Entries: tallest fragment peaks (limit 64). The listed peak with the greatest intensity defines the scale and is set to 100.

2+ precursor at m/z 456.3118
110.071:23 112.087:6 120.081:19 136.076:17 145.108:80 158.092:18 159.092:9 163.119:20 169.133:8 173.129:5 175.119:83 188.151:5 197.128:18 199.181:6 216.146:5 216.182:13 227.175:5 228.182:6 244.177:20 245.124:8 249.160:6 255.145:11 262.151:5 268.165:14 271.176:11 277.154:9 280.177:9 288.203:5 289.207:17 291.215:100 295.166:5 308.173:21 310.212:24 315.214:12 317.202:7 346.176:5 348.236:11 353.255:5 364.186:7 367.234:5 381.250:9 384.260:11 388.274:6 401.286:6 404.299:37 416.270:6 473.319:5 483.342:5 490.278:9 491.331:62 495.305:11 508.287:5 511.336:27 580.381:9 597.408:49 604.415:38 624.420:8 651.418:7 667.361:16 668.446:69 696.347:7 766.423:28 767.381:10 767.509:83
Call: (+144.10)-VAPVLIR (secure, 98%)
Modified residues: an iTRAQ 4-plex tag on the N-terminus | Chemical formula: C40[13C]3H78N11[15N]O9 | Precursor mass error: +0.5 ppm | Matched intensity: 41% | Neutral mass: 910.609 Da
Peaks accounted for:
immonium R-NH3 112.087
tag ion 145.108
y1-NH3 158.092
y1 175.119
a1 216.182
b1 244.177
int APV 268.165
y2-NH3 271.176
y2 288.203
int PVL 310.212
b2 315.214
int APVL 381.250
y3-NH3 384.260
y3 401.286
a4 483.342
b4 511.336
y5-NH3 580.381
y5 597.408
b5 624.420
y6-NH3 651.418
y6 668.446

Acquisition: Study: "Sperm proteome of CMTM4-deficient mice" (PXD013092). organism=Mus musculus. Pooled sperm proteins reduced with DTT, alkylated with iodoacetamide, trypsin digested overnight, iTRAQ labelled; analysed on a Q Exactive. The sample: material: sperm; itraq mix: Cmtm4 knockout and wild type. Protein cleavage by trypsin. Measured on Q Exactive.